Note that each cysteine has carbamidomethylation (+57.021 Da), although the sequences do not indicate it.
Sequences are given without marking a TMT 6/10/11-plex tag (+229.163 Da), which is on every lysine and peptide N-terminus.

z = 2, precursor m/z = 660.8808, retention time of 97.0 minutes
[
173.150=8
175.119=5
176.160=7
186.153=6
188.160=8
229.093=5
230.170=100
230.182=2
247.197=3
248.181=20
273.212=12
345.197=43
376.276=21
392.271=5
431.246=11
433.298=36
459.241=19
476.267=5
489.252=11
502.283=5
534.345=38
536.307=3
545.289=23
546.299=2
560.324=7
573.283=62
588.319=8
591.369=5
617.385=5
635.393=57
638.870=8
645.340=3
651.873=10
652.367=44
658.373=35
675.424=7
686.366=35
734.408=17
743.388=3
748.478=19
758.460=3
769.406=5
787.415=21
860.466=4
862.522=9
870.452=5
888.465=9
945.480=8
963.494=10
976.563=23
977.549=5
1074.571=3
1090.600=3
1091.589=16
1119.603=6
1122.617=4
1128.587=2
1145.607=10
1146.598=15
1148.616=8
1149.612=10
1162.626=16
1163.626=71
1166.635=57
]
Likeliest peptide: DNNLTTGK, 50%; DNNITTGK, 50%
Leucine and isoleucine cannot be told apart here.
Peak labels (first sequence): 229.09 (int(NN)); 230.17 (whole tag); 345.20 (b1); 376.28 (y1); 431.25 (a2); 433.30 (y2); 459.24 (b2); 534.35 (y3); 545.29 (a3); 573.28 (b3); 617.39 (y4-H2O); 635.39 (y4); 651.87 (precursor-H2O^2+); 652.37 (precursor-NH3^2+); 658.37 (a4); 686.37 (b4); 748.48 (y5); 769.41 (b5-H2O); 787.42 (b5); 860.47 (a6); 862.52 (y6); 870.45 (b6-H2O); 888.47 (b6); 945.48 (b7); 976.56 (y7)

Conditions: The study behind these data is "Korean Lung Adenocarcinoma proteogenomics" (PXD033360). Organism of origin: Homo sapiens. Conditions of this sample: material: lung tissue; clinical group: never-smoker lung adenocarcinoma without EGFR or ALK alteration; extract: tryptic peptides, high-pH reversed-phase fraction, global proteome; fraction: 10. For digestion, trypsin was used. These are HCD spectra acquired on Q Exactive.